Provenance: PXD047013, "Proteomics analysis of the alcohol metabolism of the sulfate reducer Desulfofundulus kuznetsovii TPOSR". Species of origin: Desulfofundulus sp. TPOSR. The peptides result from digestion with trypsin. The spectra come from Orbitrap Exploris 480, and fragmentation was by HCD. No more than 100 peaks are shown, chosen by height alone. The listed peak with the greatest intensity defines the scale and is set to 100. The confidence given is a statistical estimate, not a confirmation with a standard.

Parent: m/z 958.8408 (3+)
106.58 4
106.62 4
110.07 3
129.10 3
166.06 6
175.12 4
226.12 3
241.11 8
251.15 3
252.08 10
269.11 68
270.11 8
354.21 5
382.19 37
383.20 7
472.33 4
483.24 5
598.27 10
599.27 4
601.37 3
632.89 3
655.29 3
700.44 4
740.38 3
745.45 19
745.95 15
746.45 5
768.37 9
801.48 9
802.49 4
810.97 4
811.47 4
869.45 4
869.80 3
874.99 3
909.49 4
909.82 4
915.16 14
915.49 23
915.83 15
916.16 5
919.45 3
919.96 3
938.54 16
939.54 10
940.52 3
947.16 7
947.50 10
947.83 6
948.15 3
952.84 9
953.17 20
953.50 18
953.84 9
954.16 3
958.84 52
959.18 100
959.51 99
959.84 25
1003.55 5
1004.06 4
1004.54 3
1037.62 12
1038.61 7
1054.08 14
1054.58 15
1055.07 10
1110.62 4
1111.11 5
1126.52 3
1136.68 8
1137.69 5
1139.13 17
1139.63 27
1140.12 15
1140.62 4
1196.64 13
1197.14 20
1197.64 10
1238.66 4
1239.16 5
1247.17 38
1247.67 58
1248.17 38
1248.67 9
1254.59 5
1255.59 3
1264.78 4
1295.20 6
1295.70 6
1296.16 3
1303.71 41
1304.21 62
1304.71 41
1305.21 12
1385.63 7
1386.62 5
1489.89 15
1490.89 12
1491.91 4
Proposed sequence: MHLTDGLTQEQMPQKVVHTVELLAR
Estimated confidence: very high
Chemical formula: C124H208N36O38S2
Calculated mass: 2873.4892 Da
Precursor error: +4.0 ppm
Cleavages seen: 20 of 24
From protein: Glycolate oxidase iron-sulfur subunit (SAMN02745219_02945, A0A1M6KQL2)
Protein positions: 393-417
Observed mass: 2873.501 Da
Order not fixed by the main ion series: Q9-E10, P13-Q14, L22-A24
Peaks accounted for: 110.07 is imm. H, 175.12 is y1, 226.12 is internal PQ, 241.11 is a2, 251.15 is internal HL, 269.11 is b2, 270.11 is b2 iso1, 354.21 is internal PQK, 382.19 is b3, 383.20 is b3 iso1, 472.33 is y4, 483.24 is b4, 598.27 is b5, 599.27 is b5 iso1, 601.37 is y5, 632.89 is y11²⁺, 655.29 is b6, 700.44 is y6, 740.38 is a7, 745.45 is y13²⁺, 745.95 is y13²⁺ iso1, 746.45 is y13²⁺ iso2, 768.37 is b7, 801.48 is y7, 802.49 is y7 iso1, 810.97 is y14²⁺, 811.47 is y14²⁺ iso1, 874.99 is y15²⁺, 915.16 is y24³⁺, 915.49 is y24³⁺ iso1, 915.83 is y24³⁺ iso2, 916.16 is y24³⁺ iso3, 919.45 is b16²⁺, 919.96 is b16²⁺ iso1, 938.54 is y8, 939.54 is y8 iso1, 952.84 is parent-H2O³⁺, 953.17 is parent-NH3³⁺, 953.50 is parent-NH3³⁺ iso1, 953.84 is parent-NH3³⁺ iso2, 958.84 is parent³⁺, 959.18 is parent³⁺ iso1, 959.51 is parent³⁺ iso2, 959.84 is parent³⁺ iso3, 1003.55 is y17²⁺, 1004.06 is y17²⁺ iso1, 1037.62 is y9, 1038.61 is y9 iso1, 1054.08 is y18²⁺, 1054.58 is y18²⁺ iso1, 1055.07 is y18²⁺ iso2, 1110.62 is y19²⁺, 1111.11 is y19²⁺ iso1, 1126.52 is b10, 1136.68 is y10, 1139.13 is y20²⁺, 1139.63 is y20²⁺ iso1, 1140.12 is y20²⁺ iso2, 1140.62 is y20²⁺ iso3, 1196.64 is y21²⁺, 1197.14 is y21²⁺ iso1, 1197.64 is y21²⁺ iso2, 1238.66 is y22-NH3²⁺, 1239.16 is y22-NH3²⁺ iso1, 1247.17 is y22²⁺, 1247.67 is y22²⁺ iso1, 1248.17 is y22²⁺ iso2, 1248.67 is y22²⁺ iso3, 1254.59 is b11, 1255.59 is b11 iso1, 1264.78 is y11, 1295.20 is y23-NH3²⁺, 1295.70 is y23-NH3²⁺ iso1, 1303.71 is y23²⁺, 1304.21 is y23²⁺ iso1, 1304.71 is y23²⁺ iso2, 1305.21 is y23²⁺ iso3, 1385.63 is b12, 1386.62 is b12 iso1, 1489.89 is y13, 1490.89 is y13 iso1, 1491.91 is y13 iso2